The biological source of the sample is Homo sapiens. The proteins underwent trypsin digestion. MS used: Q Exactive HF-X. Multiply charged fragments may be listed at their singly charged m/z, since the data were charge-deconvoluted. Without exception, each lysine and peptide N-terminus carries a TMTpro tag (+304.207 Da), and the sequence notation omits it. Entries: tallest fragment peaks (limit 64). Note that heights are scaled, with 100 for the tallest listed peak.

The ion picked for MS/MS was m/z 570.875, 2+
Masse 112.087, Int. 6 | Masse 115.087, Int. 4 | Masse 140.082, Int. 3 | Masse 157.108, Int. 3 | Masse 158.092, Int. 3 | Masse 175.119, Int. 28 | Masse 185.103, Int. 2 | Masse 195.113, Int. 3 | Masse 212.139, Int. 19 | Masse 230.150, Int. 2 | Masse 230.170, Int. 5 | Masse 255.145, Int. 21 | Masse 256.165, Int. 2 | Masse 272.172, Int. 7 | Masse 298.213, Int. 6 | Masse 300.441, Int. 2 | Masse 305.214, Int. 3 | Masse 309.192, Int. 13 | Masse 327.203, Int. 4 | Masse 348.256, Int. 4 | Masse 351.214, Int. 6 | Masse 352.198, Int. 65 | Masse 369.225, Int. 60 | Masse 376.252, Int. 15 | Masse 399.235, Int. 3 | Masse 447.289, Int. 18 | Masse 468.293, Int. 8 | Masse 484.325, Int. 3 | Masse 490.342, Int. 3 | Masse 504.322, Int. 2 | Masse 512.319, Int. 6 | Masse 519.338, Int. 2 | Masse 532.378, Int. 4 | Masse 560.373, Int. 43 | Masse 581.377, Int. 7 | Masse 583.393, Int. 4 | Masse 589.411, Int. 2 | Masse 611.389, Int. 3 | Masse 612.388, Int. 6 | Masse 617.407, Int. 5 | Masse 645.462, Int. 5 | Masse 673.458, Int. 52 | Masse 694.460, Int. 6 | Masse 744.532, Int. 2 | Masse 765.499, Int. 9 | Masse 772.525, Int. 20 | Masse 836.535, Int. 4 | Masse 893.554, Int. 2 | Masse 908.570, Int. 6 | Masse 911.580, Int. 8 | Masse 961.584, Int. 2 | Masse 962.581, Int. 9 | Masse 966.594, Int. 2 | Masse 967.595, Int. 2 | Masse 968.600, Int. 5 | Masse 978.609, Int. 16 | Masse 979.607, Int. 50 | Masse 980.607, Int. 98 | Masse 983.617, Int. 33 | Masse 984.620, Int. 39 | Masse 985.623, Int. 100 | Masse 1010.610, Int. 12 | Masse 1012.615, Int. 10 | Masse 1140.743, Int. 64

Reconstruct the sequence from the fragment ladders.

The precursor sits at m/z 570.875 with charge 2+, so the neutral mass is 1139.735 Da.

Series: y; read from: C-terminus; start: water plus a proton (19.018):
y1 175.119: +156.101 = R
y2 272.172: +97.053 = P
y3 369.225: +97.053 = P
y4 468.293: +99.068 = V
y5 581.377: +113.084 = L/I
y6 694.460: +113.083 = L/I
y7 765.499: +71.039 = A
Gap between the last y ion and the whole peptide (MH+): 375.24 = A with the terminal +304.21

b-ion series, N-terminus onward, starting at 1.007 (a proton):
b1 376.252: +375.245 = A with the terminal +304.21
b2 447.289: +71.037 = A
b3 560.373: +113.084 = L/I
b4 673.458: +113.085 = L/I
b5 772.525: +99.067 = V
MH+ less water exceeds the last b ion by 350.21, corresponding to a gap that this step does not resolve

The match is the peptide AALLVPPR. Its calculated mass is 1139.735 Da. Note that the steps do not separate L from I.

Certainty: 99%
Interpreted peaks: Imm-R-NH3 = 112.087; y1-H2O = 157.108; y1-NH3 = 158.092; y1 = 175.119; y2-NH3 = 255.145; y2 = 272.172; int ALL = 298.213; cleaved tag = 305.214; a1 = 348.256; y3-H2O = 351.214; y3-NH3 = 352.198; y3 = 369.225; b1 = 376.252; b2 = 447.289; y4 = 468.293; a3 = 532.378; b3 = 560.373; y5 = 581.377; a4 = 645.462; b4 = 673.458; y6 = 694.460; a5 = 744.532; y7 = 765.499; b5 = 772.525; precursor = 1140.743